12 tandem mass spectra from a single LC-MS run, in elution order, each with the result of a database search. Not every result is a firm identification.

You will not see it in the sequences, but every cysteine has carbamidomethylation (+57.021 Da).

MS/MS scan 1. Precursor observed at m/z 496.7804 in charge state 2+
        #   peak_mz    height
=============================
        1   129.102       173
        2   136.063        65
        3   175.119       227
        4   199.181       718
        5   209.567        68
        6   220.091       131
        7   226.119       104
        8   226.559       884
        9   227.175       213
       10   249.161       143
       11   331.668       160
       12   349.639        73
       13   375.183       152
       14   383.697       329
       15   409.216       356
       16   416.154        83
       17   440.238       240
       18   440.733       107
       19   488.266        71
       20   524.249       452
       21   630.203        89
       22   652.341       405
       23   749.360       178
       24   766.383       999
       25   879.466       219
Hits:
- LLNKDAYR	confident, 99%
Calculated mass: 991.5451 Da
Precursor mass error: +1.2 ppm
Residues the ladder does not order: A6-Y7
Peak annotations: y1 175.119; a2 199.181; b2 227.175; y6-NH3^2 375.183; y6^2 383.697; y3 409.216; y7^2 440.238; prec-NH3^2 488.266; y4 524.249; y5 652.341; y6-NH3 749.360; y6 766.383; y7 879.466

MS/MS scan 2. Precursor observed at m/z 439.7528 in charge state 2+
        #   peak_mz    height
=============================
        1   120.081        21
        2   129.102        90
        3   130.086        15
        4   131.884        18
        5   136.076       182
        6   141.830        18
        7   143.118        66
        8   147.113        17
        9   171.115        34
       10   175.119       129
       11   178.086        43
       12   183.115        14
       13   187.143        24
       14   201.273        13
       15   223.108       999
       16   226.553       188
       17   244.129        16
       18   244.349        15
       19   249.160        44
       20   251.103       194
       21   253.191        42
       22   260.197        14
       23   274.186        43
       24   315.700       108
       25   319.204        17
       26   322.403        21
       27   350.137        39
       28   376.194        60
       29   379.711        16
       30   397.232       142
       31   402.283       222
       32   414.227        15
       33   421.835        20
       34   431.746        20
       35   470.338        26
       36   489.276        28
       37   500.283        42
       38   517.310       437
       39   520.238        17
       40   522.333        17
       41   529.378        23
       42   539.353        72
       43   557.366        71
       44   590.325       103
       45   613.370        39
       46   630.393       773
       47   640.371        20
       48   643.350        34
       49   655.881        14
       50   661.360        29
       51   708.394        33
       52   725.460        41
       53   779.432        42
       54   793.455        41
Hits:
- VAGEYVLK	fairly confident, 90%
Calculated mass: 877.4909 Da
Precursor mass error: +0.1 ppm
Residues the ladder does not order: G3-E4
Peak annotations: y1-H2O 129.102; y1-NH3 130.086; imm. Y 136.076; a2 143.118; y1 147.113; b2 171.115; y2 260.197; b5 520.238; y4 522.333; y6 708.394; y7 779.432

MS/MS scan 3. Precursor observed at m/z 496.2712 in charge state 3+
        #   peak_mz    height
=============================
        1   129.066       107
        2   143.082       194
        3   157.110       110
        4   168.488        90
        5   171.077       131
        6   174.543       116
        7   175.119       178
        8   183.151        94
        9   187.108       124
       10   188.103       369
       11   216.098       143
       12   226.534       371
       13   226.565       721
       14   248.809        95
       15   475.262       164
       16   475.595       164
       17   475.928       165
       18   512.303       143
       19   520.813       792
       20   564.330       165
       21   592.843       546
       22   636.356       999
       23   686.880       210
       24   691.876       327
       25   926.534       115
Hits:
- NTSGSPLGEVTIRR	fairly confident, 90%
Calculated mass: 1485.7900 Da
Precursor mass error: +1.2 ppm
Residues the ladder does not order: P6-R13
Peak annotations: y1 175.119; a2 188.103; b2 216.098; y9-NH3^2 512.303; y9^2 520.813; y10^2 564.330; y11^2 592.843; y12^2 636.356; y13^2 686.880; y8-NH3 926.534

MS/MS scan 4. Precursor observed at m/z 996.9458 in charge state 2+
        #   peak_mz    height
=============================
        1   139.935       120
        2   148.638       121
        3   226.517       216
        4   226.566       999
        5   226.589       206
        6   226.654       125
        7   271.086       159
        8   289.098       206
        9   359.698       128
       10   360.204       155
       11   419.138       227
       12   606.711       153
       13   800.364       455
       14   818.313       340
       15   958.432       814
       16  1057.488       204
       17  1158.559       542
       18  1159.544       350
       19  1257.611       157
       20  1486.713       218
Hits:
- QCFADNVTVSAPNNDNAR	fairly confident, 90%
Calculated mass: 1991.8756 Da
Precursor mass error: +0.8 ppm
Residues the ladder does not order: Q1-C2, F3-A4, D5-N6, S10-A11, P12-D15, N16-R18
Peak annotations: b2-H2O 271.086; b2 289.098; y3 360.204; b3-NH3 419.138; y7 800.364; b7-NH3 818.313; y9 958.432; y10 1057.488; y11 1158.559; y12 1257.611; y14 1486.713

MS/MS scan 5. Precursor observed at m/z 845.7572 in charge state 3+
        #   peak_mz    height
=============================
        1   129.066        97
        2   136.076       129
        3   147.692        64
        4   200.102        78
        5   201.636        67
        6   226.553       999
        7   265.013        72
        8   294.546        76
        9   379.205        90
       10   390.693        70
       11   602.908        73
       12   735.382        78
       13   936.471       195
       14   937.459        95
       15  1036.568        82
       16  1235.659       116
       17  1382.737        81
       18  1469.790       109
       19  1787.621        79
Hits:
- GAAYTTVGDVMSFTETNKLGIFGR	fairly confident, 90%
Calculated mass: 2534.2475 Da
Precursor mass error: +0.9 ppm
Residues the ladder does not order: G1-A2, Y4-V7, G8-M11, T14-I21, F22-R24
Peak annotations: b2 129.066; imm. Y 136.076; b3 200.102; y3 379.205; y13^2 735.382; y17^2 936.471; y11 1235.659; y12 1382.737; y13 1469.790

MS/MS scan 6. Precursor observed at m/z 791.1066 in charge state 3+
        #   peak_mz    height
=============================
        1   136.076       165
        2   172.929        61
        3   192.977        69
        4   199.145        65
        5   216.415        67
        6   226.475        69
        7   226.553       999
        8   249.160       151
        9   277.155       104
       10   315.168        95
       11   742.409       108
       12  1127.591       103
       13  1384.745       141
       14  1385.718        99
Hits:
- YLSNLVVVVGTVSSVEKFQFR	tentative, 60%
- something else	tentative, 40%
Peak annotations: imm. Y 136.076; a2 249.160; b2 277.155; LSN internal 315.168; y13^2 742.409; y9 1127.591; y12 1384.745

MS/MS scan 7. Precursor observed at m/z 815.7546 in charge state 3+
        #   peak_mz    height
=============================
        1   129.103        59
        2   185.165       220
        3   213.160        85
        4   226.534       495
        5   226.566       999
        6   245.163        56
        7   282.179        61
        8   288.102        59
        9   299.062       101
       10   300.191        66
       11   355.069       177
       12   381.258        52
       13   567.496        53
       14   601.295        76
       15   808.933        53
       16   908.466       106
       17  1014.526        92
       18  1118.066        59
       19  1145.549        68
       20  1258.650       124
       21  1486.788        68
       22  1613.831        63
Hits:
- IVSMSLGGSGAQVLMDAVKYAYGK	fairly confident, 90%
Calculated mass: 2444.2444 Da
Precursor mass error: -1.0 ppm
Residues the ladder does not order: I1-V2, M4-S9, G10-V13, D16-K19, Y20-K24
Peak annotations: y1-H2O 129.103; a2 185.165; b2 213.160; b3-H2O 282.179; b3 300.191; y5 601.295; y9 1014.526; y10 1145.549; y11 1258.650; y15 1613.831

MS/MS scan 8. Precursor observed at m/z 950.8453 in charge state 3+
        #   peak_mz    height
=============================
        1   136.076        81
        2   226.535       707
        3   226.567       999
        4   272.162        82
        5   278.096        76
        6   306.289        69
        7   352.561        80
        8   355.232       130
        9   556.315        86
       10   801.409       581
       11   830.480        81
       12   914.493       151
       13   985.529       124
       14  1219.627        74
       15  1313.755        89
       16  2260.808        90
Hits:
- LIQVYNVSAIIGSYGSSLAIPGSEVANK	tentative, 60%
- something else	tentative, 40%
Peak annotations: imm. Y 136.076; SAI internal 272.162; b3 355.232; y8 801.409; b7 830.480; y9 914.493; y10 985.529

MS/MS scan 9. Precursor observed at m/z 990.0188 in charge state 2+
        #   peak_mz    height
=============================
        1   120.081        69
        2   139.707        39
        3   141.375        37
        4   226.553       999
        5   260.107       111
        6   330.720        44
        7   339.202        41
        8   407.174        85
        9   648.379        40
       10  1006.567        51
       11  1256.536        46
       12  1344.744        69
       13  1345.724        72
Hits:
- VCFIDPLQGTALAEFAVK	tentative, 60%
- something else	tentative, 40%
Peak annotations: imm. F 120.081; b2 260.107; PLQ internal 339.202; b3 407.174; y10 1006.567; y13 1344.744

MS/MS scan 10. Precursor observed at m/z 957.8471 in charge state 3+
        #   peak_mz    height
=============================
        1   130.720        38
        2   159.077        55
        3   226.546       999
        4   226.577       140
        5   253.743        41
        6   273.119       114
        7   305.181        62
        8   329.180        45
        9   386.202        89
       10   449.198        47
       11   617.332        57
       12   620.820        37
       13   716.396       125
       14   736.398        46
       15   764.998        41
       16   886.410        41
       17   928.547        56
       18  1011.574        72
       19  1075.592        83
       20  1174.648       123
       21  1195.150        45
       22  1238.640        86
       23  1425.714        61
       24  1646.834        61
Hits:
- SANIVVAVVDTGVSFTHPDLQGIFVTGK	tentative, 60%
- something else	tentative, 40%
Peak annotations: b2 159.077; b3 273.119; y3 305.181; b4 386.202; y11 1174.648; y15 1646.834

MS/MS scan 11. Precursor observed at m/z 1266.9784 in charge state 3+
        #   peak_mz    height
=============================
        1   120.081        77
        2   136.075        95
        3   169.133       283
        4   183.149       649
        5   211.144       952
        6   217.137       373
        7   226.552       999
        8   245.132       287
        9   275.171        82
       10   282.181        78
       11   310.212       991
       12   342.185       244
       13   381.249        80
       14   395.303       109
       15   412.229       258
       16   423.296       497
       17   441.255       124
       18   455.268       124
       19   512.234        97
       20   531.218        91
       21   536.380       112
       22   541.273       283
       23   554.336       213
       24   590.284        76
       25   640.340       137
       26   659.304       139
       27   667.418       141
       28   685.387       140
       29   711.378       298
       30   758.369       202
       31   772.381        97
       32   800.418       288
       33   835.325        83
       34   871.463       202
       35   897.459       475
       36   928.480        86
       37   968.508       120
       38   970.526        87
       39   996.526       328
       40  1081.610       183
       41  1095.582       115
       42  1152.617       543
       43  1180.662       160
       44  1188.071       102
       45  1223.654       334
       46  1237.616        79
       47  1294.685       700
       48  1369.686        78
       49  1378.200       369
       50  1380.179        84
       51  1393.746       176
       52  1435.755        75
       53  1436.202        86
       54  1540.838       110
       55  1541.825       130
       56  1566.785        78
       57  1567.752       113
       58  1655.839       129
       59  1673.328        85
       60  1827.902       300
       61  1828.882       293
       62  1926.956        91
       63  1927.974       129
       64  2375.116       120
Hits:
- IMPIVIFDDPALVGGNGYVGDDFVAAGIVWAVDHGAK	confident, 98%
Calculated mass: 3797.9127 Da
Precursor mass error: +0.2 ppm
Residues the ladder does not order: I1-M2, F7-D9, P10-L12, G14-Y18, G20-D21, I28-D33, G35-K37
Peak annotations: imm. F 120.081; imm. Y 136.075; a2 217.137; b2 245.132; y3 275.171; PAL internal 282.181; PIV internal 310.212; b3 342.185; PALV internal 381.249; y4 412.229; PIVI internal 423.296; MPIV internal 441.255; b4 455.268; b5 554.336; b6 667.418; PIVIFD internal 685.387; y10 1095.582; y11 1152.617; y24^2 1188.071; y12 1223.654; y25^2 1237.616; y13 1294.685; y28-NH3^2 1369.686; y28^2 1378.200; y14 1393.746; y15 1540.838; y31^2 1566.785; y16 1655.839; y18 1827.902; y19 1926.956; y19 13C 1927.974; y24 2375.116

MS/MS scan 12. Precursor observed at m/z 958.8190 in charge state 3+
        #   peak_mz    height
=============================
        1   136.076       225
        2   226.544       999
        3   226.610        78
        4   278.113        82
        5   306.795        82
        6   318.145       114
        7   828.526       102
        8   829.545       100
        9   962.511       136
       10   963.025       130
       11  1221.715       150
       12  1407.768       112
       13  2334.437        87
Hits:
- YNEDPGYLPALAYDAYMVLIDAIKR	tentative, 60%
- something else	tentative, 40%
Peak annotations: imm. Y 136.076; b2 278.113; PGY internal 318.145; y7 828.526; y10 1221.715; y12 1407.768

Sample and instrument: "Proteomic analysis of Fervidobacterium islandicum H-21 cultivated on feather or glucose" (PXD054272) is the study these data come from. Sample: Fervidobacterium islandicum. Bead-beating protein extraction, short SDS-PAGE migration, single-band excision, cysteine alkylation, trypsin digestion; data-dependent LC-MS/MS on an Orbitrap Exploris 480; spectral-count quantification. Recorded for this sample: strain: H-21; genome: CP126499. Enzyme used for proteolysis: trypsin. Instrument = Orbitrap Exploris 480.